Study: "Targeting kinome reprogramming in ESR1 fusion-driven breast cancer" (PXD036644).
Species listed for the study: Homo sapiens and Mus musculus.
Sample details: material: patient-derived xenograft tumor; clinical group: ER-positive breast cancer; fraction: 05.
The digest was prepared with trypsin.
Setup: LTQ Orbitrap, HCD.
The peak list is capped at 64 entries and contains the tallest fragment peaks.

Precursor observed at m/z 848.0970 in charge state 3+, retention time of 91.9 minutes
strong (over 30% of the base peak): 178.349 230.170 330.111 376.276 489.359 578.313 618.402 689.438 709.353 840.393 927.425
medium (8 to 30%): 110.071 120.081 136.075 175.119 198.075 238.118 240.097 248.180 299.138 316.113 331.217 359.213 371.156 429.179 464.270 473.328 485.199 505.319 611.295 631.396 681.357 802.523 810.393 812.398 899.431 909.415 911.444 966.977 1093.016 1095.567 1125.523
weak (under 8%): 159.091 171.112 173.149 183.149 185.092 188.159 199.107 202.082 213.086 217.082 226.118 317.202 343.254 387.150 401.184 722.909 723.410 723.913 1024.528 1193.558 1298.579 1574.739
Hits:
#1 [+229.1629]-SFNMMSPTGDNSELLAEIK[+229.1629] (very high)
Chemical formula: C104[13C]8H182N24[15N]2O36S2
Calculated mass: 2541.2861 Da
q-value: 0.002
Neutral mass: 2541.269 Da
Order not shown by the fragments: P7-T8, G9-L14
Marked peaks: y1 = 376.276, tag ion = 230.170, b6 = 927.425, b5 = 840.393, y4 = 689.438, b4 = 709.353, y2 = 489.359, b3 = 578.313, y3 = 618.402, y5 = 802.523, imm(F) = 120.081, a4 = 681.357, b6-H2O = 909.415, a6 = 899.431, internal PTGD = 371.156, a5 = 812.398, b8 = 1125.523, b2 = 464.270, internal PTGDN = 485.199, internal PT-CO = 171.112, internal PT = 199.107, internal NS = 202.082, b1 = 317.202, internal SE = 217.082, internal SP = 185.092